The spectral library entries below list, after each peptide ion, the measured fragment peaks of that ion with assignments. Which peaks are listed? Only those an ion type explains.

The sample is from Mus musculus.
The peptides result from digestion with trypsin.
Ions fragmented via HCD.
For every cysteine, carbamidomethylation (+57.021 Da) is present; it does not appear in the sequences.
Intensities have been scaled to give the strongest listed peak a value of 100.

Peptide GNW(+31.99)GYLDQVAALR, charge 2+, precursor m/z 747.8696
{136.076, 54} <immonium Y>
{143.118, 8} <internal VA-CO>
{155.045, 9} <b2-NH3>
{157.134, 8} <internal AL-CO>
{159.092, 17} <immonium W>
{171.114, 8} <internal VA>
{172.071, 27} <b2>
{175.119, 57} <y1>
{185.129, 17} <internal AL>
{242.150, 10} <internal VAA>
{276.099, 8} <internal W(+31.99)G>
{288.204, 23} <y2>
{359.240, 25} <y3>
{373.114, 11} <b3-NH3>
{390.139, 12} <b3>
{430.135, 15} <b4-NH3>
{430.278, 43} <y4>
{447.161, 8} <b4>
{529.348, 25} <y5>
{657.405, 41} <y6>
{772.431, 90} <y7>
{885.516, 100} <y8>
{1048.582, 35} <y9>
{1105.601, 39} <y10>
{1306.646, 7} <y11-NH3>
{1323.662, 7} <y11>
Posterior probability: 90%